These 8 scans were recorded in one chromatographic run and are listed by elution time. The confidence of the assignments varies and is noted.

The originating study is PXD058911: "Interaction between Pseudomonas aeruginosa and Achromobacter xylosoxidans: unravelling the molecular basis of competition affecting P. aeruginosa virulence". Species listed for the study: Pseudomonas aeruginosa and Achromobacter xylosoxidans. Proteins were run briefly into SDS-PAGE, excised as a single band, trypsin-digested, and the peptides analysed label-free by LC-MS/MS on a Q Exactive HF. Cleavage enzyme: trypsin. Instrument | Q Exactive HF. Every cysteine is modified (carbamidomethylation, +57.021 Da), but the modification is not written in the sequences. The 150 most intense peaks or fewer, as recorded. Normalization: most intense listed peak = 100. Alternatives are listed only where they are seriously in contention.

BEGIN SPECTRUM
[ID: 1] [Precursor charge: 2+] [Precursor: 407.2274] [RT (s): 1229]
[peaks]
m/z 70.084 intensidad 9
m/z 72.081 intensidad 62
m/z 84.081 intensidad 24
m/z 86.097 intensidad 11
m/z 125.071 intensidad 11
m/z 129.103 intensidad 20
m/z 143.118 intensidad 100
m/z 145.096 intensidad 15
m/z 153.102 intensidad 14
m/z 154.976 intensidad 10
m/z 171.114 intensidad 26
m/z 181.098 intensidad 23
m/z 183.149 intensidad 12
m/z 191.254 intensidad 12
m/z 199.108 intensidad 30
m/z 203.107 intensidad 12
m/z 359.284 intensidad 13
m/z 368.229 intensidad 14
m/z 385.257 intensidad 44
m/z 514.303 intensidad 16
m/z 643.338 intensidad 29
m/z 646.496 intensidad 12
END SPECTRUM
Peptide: AVEEPLR
Assignment confidence: 60%
Matched peaks:
mz,ion
143.118,a2
72.081,V immonium
385.257,y3
643.338,y5
171.114,b2
514.303,y4
153.102,b2-H2O
368.229,y3-NH3
86.097,L/I immonium

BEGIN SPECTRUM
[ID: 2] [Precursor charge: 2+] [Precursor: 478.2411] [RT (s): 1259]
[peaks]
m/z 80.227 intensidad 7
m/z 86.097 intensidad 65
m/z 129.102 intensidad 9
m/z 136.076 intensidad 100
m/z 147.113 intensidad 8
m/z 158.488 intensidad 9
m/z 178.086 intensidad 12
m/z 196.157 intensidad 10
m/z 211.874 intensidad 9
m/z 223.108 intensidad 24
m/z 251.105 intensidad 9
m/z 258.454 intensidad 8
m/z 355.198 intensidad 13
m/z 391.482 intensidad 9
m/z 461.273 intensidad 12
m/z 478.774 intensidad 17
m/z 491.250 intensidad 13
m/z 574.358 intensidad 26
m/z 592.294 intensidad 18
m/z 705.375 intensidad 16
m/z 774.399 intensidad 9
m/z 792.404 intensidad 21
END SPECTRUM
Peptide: YSLTTQDK
Assignment confidence: 90%
Elemental formula: C41H66N10O16
Intensity explained: 69%
Cleavages seen: 5 of 7
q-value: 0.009
Order not fixed by the main ion series: T5-D7
Matched peaks:
mz,ion
136.076,Y immonium
86.097,L/I immonium
223.108,a2
792.404,y7
592.294,y5
705.375,y6
491.250,y4
129.102,y1-H2O
774.399,y7-H2O
251.105,b2
147.113,y1

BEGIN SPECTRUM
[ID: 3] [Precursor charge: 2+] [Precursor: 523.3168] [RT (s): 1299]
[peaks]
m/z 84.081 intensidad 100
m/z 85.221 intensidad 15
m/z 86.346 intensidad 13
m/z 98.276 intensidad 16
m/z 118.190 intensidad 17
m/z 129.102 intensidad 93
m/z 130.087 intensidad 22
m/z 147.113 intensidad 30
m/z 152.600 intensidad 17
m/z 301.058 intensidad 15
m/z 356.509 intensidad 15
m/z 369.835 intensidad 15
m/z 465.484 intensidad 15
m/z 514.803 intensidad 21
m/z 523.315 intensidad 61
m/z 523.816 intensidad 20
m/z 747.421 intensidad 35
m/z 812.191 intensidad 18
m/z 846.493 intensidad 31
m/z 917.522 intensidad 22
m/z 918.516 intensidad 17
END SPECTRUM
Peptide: no confident match

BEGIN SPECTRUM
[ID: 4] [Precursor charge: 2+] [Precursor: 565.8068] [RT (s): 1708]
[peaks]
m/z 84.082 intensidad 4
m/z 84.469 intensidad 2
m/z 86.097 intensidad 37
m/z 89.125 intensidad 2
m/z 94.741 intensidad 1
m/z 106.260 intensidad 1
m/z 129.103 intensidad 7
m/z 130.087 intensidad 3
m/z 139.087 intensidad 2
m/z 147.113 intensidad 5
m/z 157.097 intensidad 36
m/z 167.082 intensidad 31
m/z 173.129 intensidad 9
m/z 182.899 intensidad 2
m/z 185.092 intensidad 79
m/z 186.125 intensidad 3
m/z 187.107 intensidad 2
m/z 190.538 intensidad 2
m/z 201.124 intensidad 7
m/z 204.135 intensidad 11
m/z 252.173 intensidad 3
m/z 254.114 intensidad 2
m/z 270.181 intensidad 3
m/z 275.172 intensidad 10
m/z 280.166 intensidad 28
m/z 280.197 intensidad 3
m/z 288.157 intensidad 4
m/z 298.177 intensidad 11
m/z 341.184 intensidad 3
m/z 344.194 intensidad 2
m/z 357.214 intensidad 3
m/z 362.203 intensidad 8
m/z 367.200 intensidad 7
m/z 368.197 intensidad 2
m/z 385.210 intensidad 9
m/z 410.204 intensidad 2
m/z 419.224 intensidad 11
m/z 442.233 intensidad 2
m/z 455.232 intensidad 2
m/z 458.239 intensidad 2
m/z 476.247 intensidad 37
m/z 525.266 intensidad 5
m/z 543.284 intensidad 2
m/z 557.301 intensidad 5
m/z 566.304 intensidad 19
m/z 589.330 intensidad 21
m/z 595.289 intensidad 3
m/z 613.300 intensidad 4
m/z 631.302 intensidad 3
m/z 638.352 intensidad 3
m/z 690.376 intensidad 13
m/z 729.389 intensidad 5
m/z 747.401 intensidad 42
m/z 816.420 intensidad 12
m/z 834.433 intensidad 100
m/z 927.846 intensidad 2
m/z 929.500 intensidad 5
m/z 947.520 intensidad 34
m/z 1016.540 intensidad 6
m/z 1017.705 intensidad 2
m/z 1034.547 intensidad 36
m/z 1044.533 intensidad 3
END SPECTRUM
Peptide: none found

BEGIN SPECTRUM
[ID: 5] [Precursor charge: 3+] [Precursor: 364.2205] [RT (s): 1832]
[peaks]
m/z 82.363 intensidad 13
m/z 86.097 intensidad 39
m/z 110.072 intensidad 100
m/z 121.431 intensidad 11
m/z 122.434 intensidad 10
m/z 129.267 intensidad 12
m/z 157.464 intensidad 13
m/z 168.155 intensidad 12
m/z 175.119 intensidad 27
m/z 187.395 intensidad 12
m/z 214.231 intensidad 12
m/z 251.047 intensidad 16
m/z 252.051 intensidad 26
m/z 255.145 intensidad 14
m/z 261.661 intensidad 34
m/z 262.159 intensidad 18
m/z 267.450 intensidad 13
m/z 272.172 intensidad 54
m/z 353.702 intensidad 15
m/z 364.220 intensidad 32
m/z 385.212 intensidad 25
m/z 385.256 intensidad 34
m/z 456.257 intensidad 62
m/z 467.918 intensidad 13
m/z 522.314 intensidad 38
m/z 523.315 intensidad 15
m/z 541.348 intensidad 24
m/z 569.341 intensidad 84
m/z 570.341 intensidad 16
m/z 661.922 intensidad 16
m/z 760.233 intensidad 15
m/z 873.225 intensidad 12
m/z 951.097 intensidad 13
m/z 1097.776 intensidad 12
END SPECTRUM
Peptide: unknown

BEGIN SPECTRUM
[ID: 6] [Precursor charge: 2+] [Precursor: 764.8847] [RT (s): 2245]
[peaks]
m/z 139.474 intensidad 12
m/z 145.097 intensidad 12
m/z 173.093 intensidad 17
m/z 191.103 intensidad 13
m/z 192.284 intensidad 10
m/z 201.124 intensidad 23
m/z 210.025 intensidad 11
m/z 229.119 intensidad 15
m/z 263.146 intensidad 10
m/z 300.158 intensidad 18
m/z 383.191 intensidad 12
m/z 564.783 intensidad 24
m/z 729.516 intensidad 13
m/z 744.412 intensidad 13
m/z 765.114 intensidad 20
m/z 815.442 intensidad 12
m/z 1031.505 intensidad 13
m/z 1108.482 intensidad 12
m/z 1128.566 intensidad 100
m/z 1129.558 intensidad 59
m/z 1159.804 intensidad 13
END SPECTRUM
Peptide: no peptide assigned

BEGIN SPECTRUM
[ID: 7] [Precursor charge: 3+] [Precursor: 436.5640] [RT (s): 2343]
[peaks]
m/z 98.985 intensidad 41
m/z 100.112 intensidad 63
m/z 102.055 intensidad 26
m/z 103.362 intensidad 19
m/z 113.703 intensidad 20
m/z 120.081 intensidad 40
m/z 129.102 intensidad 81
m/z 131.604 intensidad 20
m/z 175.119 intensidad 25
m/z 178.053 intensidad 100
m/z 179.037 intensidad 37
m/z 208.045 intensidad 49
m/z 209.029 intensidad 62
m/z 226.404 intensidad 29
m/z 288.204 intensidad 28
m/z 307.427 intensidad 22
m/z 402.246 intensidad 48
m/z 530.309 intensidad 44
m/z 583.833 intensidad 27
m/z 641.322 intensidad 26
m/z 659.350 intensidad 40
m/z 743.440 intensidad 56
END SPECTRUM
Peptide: none found

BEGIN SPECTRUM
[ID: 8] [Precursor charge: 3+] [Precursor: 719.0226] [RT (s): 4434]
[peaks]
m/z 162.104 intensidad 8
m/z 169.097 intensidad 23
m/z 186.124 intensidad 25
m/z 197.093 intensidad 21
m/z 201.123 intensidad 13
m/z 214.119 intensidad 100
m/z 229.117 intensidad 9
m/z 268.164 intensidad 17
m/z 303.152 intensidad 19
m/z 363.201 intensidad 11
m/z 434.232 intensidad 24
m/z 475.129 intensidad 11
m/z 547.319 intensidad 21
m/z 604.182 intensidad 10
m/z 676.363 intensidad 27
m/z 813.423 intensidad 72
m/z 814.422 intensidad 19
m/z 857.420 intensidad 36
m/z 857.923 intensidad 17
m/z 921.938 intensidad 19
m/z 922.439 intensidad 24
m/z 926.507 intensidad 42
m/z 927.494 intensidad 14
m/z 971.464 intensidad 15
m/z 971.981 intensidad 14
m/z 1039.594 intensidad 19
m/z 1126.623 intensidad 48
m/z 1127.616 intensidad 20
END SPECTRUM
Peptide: unidentified